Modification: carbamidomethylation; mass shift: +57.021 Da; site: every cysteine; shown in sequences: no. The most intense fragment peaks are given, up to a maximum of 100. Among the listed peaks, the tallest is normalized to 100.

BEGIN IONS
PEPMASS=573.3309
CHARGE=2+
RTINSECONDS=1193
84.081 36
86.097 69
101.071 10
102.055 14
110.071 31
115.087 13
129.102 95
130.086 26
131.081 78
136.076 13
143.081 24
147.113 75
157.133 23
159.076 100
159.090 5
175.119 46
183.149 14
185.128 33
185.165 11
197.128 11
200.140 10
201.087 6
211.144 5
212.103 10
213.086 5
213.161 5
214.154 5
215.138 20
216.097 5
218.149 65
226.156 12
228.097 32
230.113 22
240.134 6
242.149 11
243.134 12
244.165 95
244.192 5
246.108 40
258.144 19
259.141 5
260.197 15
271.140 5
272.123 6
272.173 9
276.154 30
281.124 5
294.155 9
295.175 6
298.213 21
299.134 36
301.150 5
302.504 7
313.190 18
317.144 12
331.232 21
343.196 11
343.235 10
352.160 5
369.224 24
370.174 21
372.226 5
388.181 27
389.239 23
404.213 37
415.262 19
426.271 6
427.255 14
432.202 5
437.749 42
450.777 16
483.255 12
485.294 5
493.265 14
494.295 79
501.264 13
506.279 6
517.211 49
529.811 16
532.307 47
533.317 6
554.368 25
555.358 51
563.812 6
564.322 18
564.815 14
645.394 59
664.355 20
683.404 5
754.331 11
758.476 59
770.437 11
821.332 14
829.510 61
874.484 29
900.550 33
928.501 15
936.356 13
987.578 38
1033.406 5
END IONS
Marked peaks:
159.08 b2+
129.10 y1-H2O+
494.30 y10++
131.08 a2+
147.11 y1+
86.10 imm L/I
218.15 y2+
829.51 y8+
758.48 y7+
645.39 y6+
532.31 y5+
246.11 b3+
987.58 y10+
404.21 y4+
299.13 b4-H2O+
84.08 imm K-NH3
900.55 y9+
185.13 int. AL
228.10 b3-H2O+
388.18 b5+
130.09 y1-NH3+
157.13 int. AL-CO
230.11 int. ASA
298.21 int. ALI
370.17 b5-H2O+
415.26 y8++
564.32 precursor-H2O++
529.81 y11++
450.78 y9++
928.50 b10+
564.82 precursor-NH3++
102.06 imm E
501.26 b6+
483.26 b6-H2O+
317.14 b4+
343.20 int. SAAL
212.10 int. ASA-H2O
200.14 y2-H2O+
201.09 int. EA
301.15 int. ASAA
Possible sequences:
1. SASAALIKGEAK: 0.99
PTMs: none | Formula: C49H88N14O17 | Monoisotopic mass: 1144.6452 Da | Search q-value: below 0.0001 | Observed mass: 1144.647 Da | Residues whose order the peaks leave open: G9-E10
Apparently also in the isolation window: AAEPISAHPPR, charge 2, m/z 573.31; its peaks: b2+ 143.08, y1+ 175.12, b3+ 272.12, y2+ 272.17, y3+ 369.22, y4+ 506.28, y8+ 874.48

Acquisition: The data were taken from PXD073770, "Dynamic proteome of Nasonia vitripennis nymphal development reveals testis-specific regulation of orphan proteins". The biological source of the sample is Nasonia vitripennis. Protease for the digest: trypsin. Instrument for these spectra: Q Exactive HF.